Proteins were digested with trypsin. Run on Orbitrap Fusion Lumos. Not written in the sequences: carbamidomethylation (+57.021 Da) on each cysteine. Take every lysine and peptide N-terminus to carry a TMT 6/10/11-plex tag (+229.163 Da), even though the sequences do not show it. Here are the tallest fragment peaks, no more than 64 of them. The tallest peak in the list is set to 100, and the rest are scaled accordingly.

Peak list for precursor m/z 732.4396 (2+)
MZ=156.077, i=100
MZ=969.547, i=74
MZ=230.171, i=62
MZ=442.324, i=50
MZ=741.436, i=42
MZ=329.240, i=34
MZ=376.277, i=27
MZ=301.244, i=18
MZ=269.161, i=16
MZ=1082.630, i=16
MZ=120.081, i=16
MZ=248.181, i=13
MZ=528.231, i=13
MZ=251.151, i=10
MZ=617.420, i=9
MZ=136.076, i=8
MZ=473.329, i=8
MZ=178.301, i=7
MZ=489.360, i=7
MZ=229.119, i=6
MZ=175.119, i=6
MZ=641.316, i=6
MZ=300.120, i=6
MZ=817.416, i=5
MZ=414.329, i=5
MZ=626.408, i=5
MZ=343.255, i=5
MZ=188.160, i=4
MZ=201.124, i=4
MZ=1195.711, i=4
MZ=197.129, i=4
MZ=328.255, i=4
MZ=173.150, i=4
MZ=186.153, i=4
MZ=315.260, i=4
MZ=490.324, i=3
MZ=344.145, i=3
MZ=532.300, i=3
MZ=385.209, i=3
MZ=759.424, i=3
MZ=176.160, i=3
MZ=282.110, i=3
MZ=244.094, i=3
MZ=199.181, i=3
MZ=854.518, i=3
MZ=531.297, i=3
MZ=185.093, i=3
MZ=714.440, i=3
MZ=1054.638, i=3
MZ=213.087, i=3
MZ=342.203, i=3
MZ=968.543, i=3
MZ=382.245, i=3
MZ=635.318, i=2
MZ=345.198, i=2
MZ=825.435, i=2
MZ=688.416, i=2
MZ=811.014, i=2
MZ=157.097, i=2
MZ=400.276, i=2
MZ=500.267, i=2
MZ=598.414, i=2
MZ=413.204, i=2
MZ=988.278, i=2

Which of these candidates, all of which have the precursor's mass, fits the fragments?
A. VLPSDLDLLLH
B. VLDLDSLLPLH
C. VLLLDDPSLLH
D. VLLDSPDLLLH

VLPSDLDLLLH (A). Count of matched b and y ions: 11 for A, 5 for B, 7 for C and 9 for D.

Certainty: 99%
Peaks accounted for:
- 156.077: y1
- 269.161: y2
- 382.245: y3
- 329.240: b1
- 442.324: b2
- 626.408: b4
- 741.436: b5
- 854.518: b6
- 969.547: b7
- 1082.630: b8
- 1195.711: b9
- 251.151: y2-H2O
- 301.244: a1
- 414.329: a2
- 598.414: a4
- 1054.638: a8
- 157.097: int. PS-CO
- 185.093: int. PS
- 201.124: int. DL-CO
- 229.119: int. DL
- 282.110: int. PSD-H2O
- 300.120: int. PSD
- 342.203: int. LDL
- 344.145: int. DLD
- 413.204: int. LPSD
- 528.231: int. PSDLD
- 641.316: int. PSDLDL
- 230.171: tag ion